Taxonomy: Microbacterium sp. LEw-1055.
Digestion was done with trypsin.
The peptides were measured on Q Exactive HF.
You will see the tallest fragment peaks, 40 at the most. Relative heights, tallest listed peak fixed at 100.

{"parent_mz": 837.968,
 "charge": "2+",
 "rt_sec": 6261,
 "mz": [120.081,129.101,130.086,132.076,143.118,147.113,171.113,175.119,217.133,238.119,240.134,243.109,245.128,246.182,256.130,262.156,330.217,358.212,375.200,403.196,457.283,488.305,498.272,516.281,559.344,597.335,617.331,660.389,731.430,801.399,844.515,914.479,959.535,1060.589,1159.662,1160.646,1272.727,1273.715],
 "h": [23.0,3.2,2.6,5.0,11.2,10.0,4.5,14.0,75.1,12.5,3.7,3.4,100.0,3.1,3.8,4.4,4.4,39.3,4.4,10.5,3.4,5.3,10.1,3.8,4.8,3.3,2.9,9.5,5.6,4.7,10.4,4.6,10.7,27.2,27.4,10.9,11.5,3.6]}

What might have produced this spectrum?
GTPFIVTDLATAELVK
Conf.: very high

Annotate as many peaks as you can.
120.081  F immonium
129.101  y1-H2O
130.086  y1-NH3
147.113  y1
238.119  b3-H2O
246.182  y2
256.130  b3
358.212  internal PFI
375.200  a4
403.196  b4
457.283  internal PFIV
488.305  y4
498.272  b5-H2O
516.281  b5
559.344  y5
597.335  b6-H2O
660.389  y6
731.430  y7
844.515  y8
959.535  y9
1060.589  y10
1159.662  y11
1272.727  y12

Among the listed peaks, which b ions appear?
b3, b4 and b5.